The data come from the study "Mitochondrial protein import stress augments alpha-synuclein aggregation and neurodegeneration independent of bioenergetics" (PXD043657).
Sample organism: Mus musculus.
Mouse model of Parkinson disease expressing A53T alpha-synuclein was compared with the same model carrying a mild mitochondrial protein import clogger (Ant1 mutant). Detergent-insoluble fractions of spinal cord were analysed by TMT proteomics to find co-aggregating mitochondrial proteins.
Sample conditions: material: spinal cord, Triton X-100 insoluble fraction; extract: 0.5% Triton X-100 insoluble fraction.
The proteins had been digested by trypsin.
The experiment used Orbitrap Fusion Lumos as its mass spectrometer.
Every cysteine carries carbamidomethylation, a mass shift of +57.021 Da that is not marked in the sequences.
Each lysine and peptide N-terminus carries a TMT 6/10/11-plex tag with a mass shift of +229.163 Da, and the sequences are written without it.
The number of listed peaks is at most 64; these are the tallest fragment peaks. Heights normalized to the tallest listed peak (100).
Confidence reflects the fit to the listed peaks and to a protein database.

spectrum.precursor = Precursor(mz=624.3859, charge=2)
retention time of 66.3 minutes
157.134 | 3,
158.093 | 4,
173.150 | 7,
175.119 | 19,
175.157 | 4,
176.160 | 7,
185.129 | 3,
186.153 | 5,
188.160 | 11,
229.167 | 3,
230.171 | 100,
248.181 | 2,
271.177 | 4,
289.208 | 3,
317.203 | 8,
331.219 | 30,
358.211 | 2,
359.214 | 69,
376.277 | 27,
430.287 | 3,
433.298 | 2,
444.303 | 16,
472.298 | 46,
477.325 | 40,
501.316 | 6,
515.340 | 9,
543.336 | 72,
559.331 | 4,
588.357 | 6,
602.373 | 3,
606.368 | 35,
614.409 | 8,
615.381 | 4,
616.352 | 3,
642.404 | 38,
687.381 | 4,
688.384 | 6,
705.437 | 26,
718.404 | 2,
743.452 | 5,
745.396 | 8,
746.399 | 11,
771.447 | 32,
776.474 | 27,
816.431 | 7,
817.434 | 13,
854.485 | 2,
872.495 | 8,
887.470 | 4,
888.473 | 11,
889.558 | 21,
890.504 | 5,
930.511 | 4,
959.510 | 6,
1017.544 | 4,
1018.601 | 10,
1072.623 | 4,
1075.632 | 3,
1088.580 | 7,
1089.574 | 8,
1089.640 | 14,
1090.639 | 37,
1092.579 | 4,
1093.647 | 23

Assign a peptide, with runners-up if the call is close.
ELAVETK
Match confidence: near certain

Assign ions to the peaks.
157.134 -> int. LA-CO, 185.129 -> int. LA, 230.171 -> tag ion, 331.219 -> a1, 359.214 -> b1, 376.277 -> y1, 444.303 -> a2, 472.298 -> b2, 477.325 -> y2, 515.340 -> a3, 543.336 -> b3, 588.357 -> y3-H2O, 606.368 -> y3, 614.409 -> a4, 615.381 -> precursor-H2O++, 642.404 -> b4, 705.437 -> y4, 743.452 -> a5, 771.447 -> b5, 776.474 -> y5, 854.485 -> b6-H2O, 872.495 -> b6, 889.558 -> y6
Further peaks fit a co-eluting peptide: SLEGEAAALR (2+, m/z 623.35): 175.119 -> y1, 430.287 -> b2, 501.316 -> y5, 559.331 -> b3, 616.352 -> b4, 687.381 -> y7, 745.396 -> b5, 816.431 -> b6, 887.470 -> b7